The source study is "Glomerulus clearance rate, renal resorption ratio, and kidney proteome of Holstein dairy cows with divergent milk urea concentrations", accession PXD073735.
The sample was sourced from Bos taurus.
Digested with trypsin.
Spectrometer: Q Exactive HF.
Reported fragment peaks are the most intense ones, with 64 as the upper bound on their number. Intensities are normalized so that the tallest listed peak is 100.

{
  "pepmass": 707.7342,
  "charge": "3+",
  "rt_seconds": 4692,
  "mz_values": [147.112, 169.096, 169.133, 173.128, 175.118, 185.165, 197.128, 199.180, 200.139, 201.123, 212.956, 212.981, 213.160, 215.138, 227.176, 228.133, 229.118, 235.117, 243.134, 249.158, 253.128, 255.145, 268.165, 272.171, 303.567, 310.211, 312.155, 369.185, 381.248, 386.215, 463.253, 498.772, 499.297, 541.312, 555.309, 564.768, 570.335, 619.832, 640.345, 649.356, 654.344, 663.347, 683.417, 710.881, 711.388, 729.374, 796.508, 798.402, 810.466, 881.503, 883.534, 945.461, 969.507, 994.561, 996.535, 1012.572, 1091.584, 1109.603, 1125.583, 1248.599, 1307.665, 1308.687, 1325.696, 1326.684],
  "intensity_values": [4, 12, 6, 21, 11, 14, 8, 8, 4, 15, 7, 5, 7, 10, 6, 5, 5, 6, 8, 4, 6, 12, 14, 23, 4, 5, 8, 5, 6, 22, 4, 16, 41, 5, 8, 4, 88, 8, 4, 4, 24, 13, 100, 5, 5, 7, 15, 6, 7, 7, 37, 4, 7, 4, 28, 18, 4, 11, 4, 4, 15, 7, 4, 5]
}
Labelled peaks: 175.118 = y1 +R, 272.171 = y2 +P, 386.215 = y3 +N, 499.297 = y4 +L, 570.335 = y5 +A, 683.417 = y6 +L, 796.508 = y7 +I, 883.534 = y8 +S, 1012.572 = y9 +E, 169.096 = b2 +AP, 268.165 = b3 +V, 381.248 = b4 +L, 810.466 = b8, 881.503 = b9 +A, 996.535 = b10 +D, 498.772 = b10(2+), 1109.603 = b11 +I, 555.309 = b11(2+), 619.832 = b12(2+) +E, 1325.696 = b13 +S, 663.347 = b13(2+), 255.145 = y2-NH3, 369.185 = y3-NH3, 994.561 = y9-H2O, 1307.665 = b13-H2O, 654.344 = b13-H2O(2+), 710.881 = b14-H2O(2+), 711.388 = b14-NH3(2+), 169.133 = internal PV-CO, 173.128 = internal LS-CO, 185.165 = internal VL-CO, 197.128 = internal PV, 199.180 = internal IL-CO, 200.139 = internal LN-CO, 201.123 = internal LS, 213.160 = internal VL, 215.138 = internal IE-CO, 227.176 = internal IL, 228.133 = internal LN, 229.118 = internal DI, 243.134 = internal IE, 310.211 = internal PVL
Candidate peptides:
1) APVLSKDVADIESILALNPR (very high)
Modifications: none
Formula: C94H161N25O30
Theoretical neutral mass: 2120.1841 Da
Source protein: Dihydropyrimidine dehydrogenase [NADP(+)] (DPYD, Q28007)
Observed mass: 2120.181 Da
Order not fixed by the main ion series: A1-P2, S5-V8